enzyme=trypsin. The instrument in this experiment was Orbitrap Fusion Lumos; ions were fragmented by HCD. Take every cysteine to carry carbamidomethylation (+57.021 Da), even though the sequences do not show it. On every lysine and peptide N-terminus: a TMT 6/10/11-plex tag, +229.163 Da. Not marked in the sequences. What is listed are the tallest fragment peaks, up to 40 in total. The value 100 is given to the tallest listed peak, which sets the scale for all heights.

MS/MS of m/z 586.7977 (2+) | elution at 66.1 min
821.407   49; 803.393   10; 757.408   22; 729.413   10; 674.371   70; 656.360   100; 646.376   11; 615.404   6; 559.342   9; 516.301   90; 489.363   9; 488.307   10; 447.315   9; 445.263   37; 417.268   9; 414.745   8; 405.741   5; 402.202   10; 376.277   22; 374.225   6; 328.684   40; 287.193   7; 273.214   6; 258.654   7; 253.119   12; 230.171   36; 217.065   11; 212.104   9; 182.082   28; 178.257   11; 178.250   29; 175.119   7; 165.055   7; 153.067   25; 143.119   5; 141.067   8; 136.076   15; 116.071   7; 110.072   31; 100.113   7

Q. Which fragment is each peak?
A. y1 +Y = 182.082 | y2 +A = 253.119 | b1 +G = 287.193 | b2 +S = 374.225 | b3 +A = 445.263 | b4 +A = 516.301 | b6 +AS = 674.371 | b7 +M[Oxidation] = 821.407 | b6-H2O = 656.360 | b7-CH4SO = 757.408 | b7-H2O = 803.393 | a3 = 417.268 | a4 = 488.307 | a6 = 646.376 | imm Y = 136.076 | intact tag = 230.171

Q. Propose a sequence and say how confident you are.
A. GSAAASM[Oxidation]VAY
Assignment confidence: 0.99

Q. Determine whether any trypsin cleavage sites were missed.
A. There are none.